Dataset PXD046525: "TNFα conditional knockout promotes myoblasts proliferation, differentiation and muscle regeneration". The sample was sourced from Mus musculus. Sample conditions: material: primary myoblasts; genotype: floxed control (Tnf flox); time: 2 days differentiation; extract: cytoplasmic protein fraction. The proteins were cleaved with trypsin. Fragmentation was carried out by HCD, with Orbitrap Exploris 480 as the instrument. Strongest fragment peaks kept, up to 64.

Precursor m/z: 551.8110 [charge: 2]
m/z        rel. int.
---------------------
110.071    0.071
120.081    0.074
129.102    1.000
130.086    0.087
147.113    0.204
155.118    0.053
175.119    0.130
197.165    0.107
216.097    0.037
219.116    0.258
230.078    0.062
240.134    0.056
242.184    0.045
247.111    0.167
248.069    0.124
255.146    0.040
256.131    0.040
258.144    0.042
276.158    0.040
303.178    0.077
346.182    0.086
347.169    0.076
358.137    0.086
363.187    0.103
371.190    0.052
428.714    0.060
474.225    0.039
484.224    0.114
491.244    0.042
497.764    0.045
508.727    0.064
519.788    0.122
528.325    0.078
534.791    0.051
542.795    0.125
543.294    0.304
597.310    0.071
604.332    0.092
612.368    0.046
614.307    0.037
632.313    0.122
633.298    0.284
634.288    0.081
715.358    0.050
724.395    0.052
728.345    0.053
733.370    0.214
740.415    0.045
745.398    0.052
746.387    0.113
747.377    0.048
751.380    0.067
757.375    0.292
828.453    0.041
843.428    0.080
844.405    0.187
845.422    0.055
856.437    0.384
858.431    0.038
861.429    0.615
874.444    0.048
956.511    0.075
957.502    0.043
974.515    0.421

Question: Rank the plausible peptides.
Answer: KIQELQSEK (99%)

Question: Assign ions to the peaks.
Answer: 129.102 -> y1-H2O, 861.429 -> y7, 974.515 -> y8, 543.294 -> parent-NH3²⁺, 733.370 -> y6, 147.113 -> y1, 844.405 -> y7-NH3, 542.795 -> parent-H2O²⁺, 363.187 -> y3, 604.332 -> y5, 130.086 -> y1-NH3, 843.428 -> y7-H2O, 956.511 -> b8, 371.190 -> internal IQE, 715.358 -> y6-H2O, 612.368 -> b5, 242.184 -> b2, 957.502 -> y8-NH3, 491.244 -> y4, 258.144 -> y2-H2O, 276.158 -> y2, 474.225 -> y4-NH3

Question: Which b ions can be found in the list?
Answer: b2, b5 and b8.

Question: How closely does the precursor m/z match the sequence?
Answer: The calculated m/z comes out at 551.8088, for an error of +4.0 ppm.

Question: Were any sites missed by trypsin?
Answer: 1 skipped, after K1.

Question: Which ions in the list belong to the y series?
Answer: y1, y2, y3, y4, y5, y6, y7 and y8.